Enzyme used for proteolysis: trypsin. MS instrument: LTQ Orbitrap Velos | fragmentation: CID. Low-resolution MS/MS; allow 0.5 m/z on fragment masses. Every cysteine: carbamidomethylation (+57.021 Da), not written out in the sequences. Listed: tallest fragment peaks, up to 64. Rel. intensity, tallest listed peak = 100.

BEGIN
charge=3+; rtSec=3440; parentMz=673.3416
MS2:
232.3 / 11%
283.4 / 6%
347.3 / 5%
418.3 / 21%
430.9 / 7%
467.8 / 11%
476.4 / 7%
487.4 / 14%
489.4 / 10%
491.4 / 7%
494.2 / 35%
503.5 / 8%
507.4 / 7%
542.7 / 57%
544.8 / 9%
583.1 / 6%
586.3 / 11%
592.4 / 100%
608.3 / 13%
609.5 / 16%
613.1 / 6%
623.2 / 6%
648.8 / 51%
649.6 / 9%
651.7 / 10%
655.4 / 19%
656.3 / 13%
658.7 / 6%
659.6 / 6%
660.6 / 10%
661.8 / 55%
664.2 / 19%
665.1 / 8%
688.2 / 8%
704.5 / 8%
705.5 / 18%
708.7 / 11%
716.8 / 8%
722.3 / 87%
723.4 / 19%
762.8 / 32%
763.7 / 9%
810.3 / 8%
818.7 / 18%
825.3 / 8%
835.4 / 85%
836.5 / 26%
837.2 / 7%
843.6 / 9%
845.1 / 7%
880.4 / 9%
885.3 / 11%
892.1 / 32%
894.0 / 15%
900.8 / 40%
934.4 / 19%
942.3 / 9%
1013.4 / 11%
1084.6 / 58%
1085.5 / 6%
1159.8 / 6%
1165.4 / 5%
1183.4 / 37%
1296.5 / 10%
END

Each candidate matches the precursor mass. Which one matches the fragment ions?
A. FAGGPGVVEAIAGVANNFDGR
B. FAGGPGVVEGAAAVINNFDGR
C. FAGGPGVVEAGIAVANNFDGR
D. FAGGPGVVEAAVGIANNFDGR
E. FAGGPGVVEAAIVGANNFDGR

Choice B, FAGGPGVVEGAAAVINNFDGR.

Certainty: high
Peak labels: [(232.3, "y2"), (347.3, "y3"), (494.2, "y4"), (608.3, "y5"), (722.3, "y6"), (835.4, "y7"), (418.3, "y7++"), (934.4, "y8"), (467.8, "y8++"), (503.5, "y9++"), (716.8, "y14++"), (843.6, "y17++"), (900.8, "y19++"), (586.3, "b7"), (1013.4, "b12"), (507.4, "b12++"), (1084.6, "b13"), (542.7, "b13++"), (592.4, "b14++"), (648.8, "b15++"), (762.8, "b17++"), (894.0, "b19++"), (723.4, "y6 M+1"), (1085.5, "b13 M+1")]